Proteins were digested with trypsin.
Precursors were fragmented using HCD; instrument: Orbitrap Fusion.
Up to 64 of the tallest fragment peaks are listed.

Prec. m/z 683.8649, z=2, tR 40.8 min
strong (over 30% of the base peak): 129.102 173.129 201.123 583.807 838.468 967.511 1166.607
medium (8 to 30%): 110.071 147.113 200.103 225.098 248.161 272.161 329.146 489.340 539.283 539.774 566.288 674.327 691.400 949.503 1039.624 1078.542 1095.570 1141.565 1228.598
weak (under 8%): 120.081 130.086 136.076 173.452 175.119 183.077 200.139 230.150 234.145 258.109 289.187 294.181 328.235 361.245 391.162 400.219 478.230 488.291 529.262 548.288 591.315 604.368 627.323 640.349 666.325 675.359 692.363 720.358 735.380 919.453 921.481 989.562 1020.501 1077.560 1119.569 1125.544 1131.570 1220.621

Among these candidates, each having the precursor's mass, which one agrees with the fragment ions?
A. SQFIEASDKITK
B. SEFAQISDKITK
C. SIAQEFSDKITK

(C)

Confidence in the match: 99%
Annotated peaks: {"120.081": "imm. F", "129.102": "y1-18", "130.086": "y1-17", "147.113": "y1", "173.129": "a2", "200.103": "internal-AQ", "201.123": "b2", "230.150": "y2-18", "248.161": "y2", "258.109": "internal-QE", "272.161": "b3", "329.146": "internal-AQE", "361.245": "y3", "400.219": "b4", "478.230": "internal-FSDK", "489.340": "y4", "529.262": "b5", "539.283": "y9-18^2+", "539.774": "y9-17^2+", "548.288": "y9^2+", "583.807": "y10^2+", "604.368": "y5", "640.349": "y11^2+", "691.400": "y6", "838.468": "y7", "949.503": "y8-18", "967.511": "y8", "1077.560": "y9-18", "1078.542": "y9-17", "1095.570": "y9", "1119.569": "b10", "1166.607": "y10", "1220.621": "b11"}